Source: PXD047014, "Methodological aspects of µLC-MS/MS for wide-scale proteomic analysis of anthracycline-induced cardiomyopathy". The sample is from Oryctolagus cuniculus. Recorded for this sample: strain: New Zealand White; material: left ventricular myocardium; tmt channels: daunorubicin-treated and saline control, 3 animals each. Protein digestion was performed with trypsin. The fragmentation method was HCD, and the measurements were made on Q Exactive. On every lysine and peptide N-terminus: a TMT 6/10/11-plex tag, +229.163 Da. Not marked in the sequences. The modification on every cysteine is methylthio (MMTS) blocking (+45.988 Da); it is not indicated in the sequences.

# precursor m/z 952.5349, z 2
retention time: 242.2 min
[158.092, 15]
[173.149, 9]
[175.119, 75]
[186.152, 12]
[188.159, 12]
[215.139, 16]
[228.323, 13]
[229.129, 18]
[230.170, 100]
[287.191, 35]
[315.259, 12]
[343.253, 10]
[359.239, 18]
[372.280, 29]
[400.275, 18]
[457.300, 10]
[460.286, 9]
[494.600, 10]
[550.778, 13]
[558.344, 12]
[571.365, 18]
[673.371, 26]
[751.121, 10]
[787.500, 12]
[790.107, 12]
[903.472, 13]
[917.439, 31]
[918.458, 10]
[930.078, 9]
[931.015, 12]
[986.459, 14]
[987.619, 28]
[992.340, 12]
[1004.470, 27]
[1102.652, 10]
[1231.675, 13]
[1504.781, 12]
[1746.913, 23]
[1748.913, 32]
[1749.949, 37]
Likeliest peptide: GLGTDEDSILTLLTAR - 99%
Chemical formula: C79[13C]4H143N20[15N]O29
Matched intensity: 61%
Backbone bonds with an ion: 11 of 15
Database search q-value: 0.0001
From protein: Annexin (ANXA5, G1TED6)
Position in protein: 30-45
Taxon: Oryctolagus cuniculus
Ions assigned: [(175.119, "y1 +R"), (460.286, "y4 +LTA"), (787.500, "y7 +LTL"), (987.619, "y9 +SI"), (1102.652, "y10 +D"), (1504.781, "y14"), (287.191, "b1 +G"), (400.275, "b2 +L"), (457.300, "b3 +G"), (558.344, "b4 +T"), (673.371, "b5 +D"), (917.439, "b7 +ED"), (1004.470, "b8 +S"), (158.092, "y1-NH3"), (229.129, "y2-NH3"), (986.459, "b8-H2O"), (372.280, "a2"), (215.139, "internal-LT"), (230.170, "whole tag")]